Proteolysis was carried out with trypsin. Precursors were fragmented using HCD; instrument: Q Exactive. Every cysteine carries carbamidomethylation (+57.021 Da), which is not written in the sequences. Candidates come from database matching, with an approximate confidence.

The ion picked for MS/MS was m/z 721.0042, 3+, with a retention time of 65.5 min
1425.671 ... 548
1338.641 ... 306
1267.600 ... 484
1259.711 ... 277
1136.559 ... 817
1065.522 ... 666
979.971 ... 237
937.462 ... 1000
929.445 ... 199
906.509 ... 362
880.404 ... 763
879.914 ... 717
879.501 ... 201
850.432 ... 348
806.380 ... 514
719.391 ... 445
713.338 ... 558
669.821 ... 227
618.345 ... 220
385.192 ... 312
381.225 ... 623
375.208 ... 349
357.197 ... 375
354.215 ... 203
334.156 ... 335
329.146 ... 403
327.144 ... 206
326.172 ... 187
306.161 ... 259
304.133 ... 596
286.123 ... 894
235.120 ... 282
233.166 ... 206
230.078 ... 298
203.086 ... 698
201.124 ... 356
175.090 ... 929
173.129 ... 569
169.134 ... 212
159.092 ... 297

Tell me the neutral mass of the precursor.
2159.991 Da, from (m/z − 1.00728) × 3.

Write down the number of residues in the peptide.
19 amino acid residues.

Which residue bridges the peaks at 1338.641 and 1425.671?
A difference of 87.030 is observed; it matches serine (S), residue mass 87.032.

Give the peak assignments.
375.21: y(3) +PMK
618.35: y(5) +SR
719.39: y(6) +T
850.43: y(7) +M
937.46: y(8) +S
1065.52: y(9) +Q
1136.56: y(10) +A
1267.60: y(11) +M
1338.64: y(12) +A
669.82: y(12)^2+
1425.67: y(13) +S
713.34: y(13)^2+
806.38: y(14)^2+ +W
879.91: y(15)^2+ +F
929.45: y(16)^2+ +V
979.97: y(17)^2+ +T
203.09: b(2) +AM
304.13: b(3) +T
357.20: y(3)-H2O
286.12: b(3)-H2O
385.19: b(4)-H2O
175.09: a(2)
173.13: internal TV-CO
201.12: internal TV
306.16: internal FW-CO
334.16: internal FW
159.09: W immonium

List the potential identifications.
1) AMTVFWSAMAQSMTSRPMK: near certain

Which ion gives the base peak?
The identity of the m/z 937.462 peak is y(8): the last 8 residues (SMTSRPMK), charge 1+.

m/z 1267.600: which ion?
The peak at m/z 1267.600 belongs to y(11), i.e. the last 11 residues (MAQSMTSRPMK), charge 1+.